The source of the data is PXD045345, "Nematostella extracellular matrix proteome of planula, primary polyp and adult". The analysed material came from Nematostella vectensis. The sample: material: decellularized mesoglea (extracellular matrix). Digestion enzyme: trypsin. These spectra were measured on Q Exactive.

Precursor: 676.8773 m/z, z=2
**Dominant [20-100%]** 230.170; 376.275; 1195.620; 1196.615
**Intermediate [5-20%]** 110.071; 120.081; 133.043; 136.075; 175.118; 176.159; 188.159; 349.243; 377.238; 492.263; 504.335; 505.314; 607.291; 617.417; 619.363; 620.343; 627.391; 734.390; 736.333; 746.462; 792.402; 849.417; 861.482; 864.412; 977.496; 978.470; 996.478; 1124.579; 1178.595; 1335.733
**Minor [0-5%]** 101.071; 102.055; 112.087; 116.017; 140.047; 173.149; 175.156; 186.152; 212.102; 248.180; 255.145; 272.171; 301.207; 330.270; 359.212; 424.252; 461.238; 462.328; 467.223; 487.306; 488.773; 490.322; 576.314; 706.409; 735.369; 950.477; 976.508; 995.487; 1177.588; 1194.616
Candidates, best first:
  [TMT6plex]-FDDELQK[TMT6plex]: firm, 99%
Elemental formula: C55[13C]8H99N11[15N]2O19; Calculated mass: 1351.7389 Da; Explained intensity: 43%; Bond coverage: 6 of 6; Protein match: Translation machinery-associated protein 16 (NEMVEDRAFT_v1g246556, A7SPD8); Protein positions: 127-133
Ion assignments: [(376.275, "y1"), (504.335, "y2"), (617.417, "y3"), (746.462, "y4"), (861.482, "y5"), (976.508, "y6"), (377.238, "b1"), (492.263, "b2"), (607.291, "b3"), (736.333, "b4"), (849.417, "b5"), (487.306, "y2-NH3"), (349.243, "a1"), (101.071, "Q immonium"), (102.055, "E immonium"), (120.081, "F immonium"), (230.170, "whole tag")]